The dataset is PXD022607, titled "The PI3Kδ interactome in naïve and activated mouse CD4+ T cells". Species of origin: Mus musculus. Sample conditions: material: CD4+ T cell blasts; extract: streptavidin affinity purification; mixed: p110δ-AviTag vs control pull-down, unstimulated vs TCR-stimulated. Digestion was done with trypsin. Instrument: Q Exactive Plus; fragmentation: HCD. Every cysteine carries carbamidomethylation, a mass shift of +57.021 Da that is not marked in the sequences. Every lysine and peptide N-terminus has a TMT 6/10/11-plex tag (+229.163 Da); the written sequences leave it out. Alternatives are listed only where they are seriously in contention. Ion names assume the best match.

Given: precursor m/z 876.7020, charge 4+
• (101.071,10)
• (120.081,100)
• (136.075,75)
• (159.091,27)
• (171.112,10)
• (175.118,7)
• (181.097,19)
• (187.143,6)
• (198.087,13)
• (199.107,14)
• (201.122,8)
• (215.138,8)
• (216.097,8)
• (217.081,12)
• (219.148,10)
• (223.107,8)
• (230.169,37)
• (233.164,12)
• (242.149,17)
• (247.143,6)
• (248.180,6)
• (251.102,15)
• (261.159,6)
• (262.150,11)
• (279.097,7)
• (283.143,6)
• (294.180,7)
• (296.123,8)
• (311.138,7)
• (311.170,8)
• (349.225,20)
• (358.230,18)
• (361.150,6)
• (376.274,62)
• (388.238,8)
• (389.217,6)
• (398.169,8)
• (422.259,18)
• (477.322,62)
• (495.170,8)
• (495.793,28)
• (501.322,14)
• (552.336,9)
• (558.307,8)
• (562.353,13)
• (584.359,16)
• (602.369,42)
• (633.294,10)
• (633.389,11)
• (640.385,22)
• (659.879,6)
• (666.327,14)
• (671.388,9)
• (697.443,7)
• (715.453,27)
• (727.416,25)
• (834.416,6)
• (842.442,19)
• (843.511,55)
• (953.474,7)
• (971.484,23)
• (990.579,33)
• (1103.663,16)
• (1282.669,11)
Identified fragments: y1 +K (376.274), y2 +T (477.322), y3 +Y (640.385), y4 +S (727.416), y5 +D (842.442), y6 +E (971.484), y9 +PTI (1282.669), b2 +SA (388.238), b3 +L (501.322), b4 +T (602.369), b5 +I (715.453), b6 +Q (843.511), b7 +F (990.579), b8 +I (1103.663), y6-H2O (953.474), b4-H2O (584.359), b5-H2O (697.443), int PT-CO (171.112), int PT-H2O (181.097), int LT-CO (187.143), int QS-H2O (198.087), int PT (199.107), int VT (201.122), int LT (215.138), int QS (216.097), int TD (217.081), int FV-CO (219.148), int SY-CO (223.107), int FI-CO (233.164), int IQ (242.149), int FV (247.143), int SY (251.102), int FI (261.159), int DY (279.097), int YF-CO (283.143), int YF (311.138), int IQF (389.217), int SYF (398.169), int TDYD (495.170), imm Q (101.071), imm F (120.081), imm Y (136.075), whole tag (230.169)
Potential peptides:
- SALTIQFIQSYFVTDYDPTIEDSYTK: 99%
Elemental formula: C156[13C]8H245N31[15N]2O51 | Matched intensity: 78% | Backbone bonds with an ion: 14 of 25 | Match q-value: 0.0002 | From protein: Ras-related protein R-Ras2 (Rras2, P62071) | Residues: 28-53 | Organism: Mus musculus | Observed mass: 3502.779 Da | Stretches of unproven order: S1-A2, Q9-D17, P18-I20